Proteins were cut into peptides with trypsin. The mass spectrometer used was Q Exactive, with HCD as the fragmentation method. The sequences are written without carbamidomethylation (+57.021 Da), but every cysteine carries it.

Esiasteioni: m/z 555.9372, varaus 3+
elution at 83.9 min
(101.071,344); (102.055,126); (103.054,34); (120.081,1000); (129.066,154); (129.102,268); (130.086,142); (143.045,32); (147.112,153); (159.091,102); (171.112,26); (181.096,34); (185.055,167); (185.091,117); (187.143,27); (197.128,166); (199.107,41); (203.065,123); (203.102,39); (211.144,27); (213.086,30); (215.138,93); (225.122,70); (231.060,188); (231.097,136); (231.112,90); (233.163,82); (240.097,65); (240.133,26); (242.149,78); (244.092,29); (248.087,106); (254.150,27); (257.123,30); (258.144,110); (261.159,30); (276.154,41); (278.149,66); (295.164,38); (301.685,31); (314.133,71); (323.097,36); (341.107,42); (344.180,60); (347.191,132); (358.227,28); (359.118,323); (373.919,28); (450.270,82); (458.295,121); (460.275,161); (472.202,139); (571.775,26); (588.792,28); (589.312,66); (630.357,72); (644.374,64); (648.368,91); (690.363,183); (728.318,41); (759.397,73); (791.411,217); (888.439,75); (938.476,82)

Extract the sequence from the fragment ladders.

A neutral mass of 1664.790 Da follows from the precursor at m/z 555.9372 with charge 3+.

The y ladder begins at 19.018 (water plus a proton) and is read from the C-terminus:
y1 147.112: +128.094 = K
y2 276.154: +129.042 = E
y3 347.191: +71.037 = A
y4 460.275: +113.084 = L/I
y5 589.312: +129.037 = E
y6 690.363: +101.051 = T
y7 791.411: +101.048 = T
y8 938.476: +147.065 = F
MH+ minus the last y ion: 727.32 = an open gap

b ions in order from the N-terminus, measured from a proton (1.007):
b2 231.060: +230.053 = a gap consistent with D + D
b3 359.118: +128.058 = Q
b4 472.202: +113.084 = L/I
b6 728.318: +256.116 = a gap consistent with Q + Q

These singly charged ions give only part of the sequence: <230.053>QL<256.116>FTTELAEK. Any L could be I.

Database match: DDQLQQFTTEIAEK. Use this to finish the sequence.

DD accounts for the 230.053 gap (calc. 230.054).
QQ accounts for the 256.116 gap (calc. 256.117).
Whole peptide: calculated 1664.789 Da, measured 1664.790.

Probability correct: 0.99
Peaks accounted for:
147.11	y1+
276.15	y2+
347.19	y3+
460.28	y4+
589.31	y5+
295.16	y5++
690.36	y6+
791.41	y7+
938.48	y8+
231.06	b2+
359.12	b3+
472.20	b4+
728.32	b6+
129.10	y1-H2O+
130.09	y1-NH3+
258.14	y2-H2O+
588.79	y10-H2O++
341.11	b3-H2O+
203.07	a2+
185.09	int. TT-H2O
203.10	int. TT
213.09	int. TE-H2O
231.10	int. TE
242.15	int. QL
244.09	int. DQ
257.12	int. QQ
344.18	int. TEI
101.07	immonium Q
102.06	immonium E
120.08	immonium F